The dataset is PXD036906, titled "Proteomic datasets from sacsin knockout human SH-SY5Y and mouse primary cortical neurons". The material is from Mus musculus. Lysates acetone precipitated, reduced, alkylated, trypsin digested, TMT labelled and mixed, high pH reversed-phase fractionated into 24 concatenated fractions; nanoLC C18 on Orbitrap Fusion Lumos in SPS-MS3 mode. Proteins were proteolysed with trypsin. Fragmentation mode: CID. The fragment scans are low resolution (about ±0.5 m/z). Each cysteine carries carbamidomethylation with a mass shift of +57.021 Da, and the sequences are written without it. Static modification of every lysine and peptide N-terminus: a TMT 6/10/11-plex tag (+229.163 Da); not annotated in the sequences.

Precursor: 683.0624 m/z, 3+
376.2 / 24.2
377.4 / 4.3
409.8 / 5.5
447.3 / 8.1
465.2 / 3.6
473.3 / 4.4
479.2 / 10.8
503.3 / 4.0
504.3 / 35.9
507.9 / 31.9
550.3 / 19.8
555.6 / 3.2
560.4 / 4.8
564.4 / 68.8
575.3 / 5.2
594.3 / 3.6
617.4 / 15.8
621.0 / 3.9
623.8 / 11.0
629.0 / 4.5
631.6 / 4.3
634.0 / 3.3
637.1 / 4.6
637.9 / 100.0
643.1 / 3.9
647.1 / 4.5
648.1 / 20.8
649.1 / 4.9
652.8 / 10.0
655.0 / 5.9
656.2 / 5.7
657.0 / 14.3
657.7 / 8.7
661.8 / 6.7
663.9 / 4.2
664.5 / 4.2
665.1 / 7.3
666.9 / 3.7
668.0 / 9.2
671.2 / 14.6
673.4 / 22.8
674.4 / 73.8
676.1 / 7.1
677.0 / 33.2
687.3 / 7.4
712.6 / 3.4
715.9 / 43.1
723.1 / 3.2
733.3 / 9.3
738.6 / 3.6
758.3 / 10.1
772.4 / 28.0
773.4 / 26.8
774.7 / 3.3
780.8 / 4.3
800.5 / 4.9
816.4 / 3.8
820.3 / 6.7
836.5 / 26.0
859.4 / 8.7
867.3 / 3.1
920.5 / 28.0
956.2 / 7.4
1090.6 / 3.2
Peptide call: LFNESHGIFVGLQK
Estimated confidence: 99%
PTMs: only the fixed ones; Monoisotopic mass: 2046.1668 Da; Error: -0.7 ppm; Bonds covered: 10 of 13; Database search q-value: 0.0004; Protein match: Nuclear pore complex protein Nup85 (Nup85, Q8R480); Precursor neutral mass: 2046.165 Da
What each peak is: 637.9 is b9^2 | 674.4 is y4 | 564.4 is b8^2 | 715.9 is b11^2 | 504.3 is y2 | 677.0 is precursor-H2O^3 | 507.9 is b7^2 | 772.4 is b12^2 | 920.5 is y6 | 773.4 is y5 | 836.5 is b13^2 | 376.2 is y1 | 617.4 is y3 | 479.2 is b6^2 | 733.3 is b4 | 657.7 is y10^2 | 687.3 is b10^2 | 820.3 is b5 | 377.4 is y1+i | 1090.6 is y8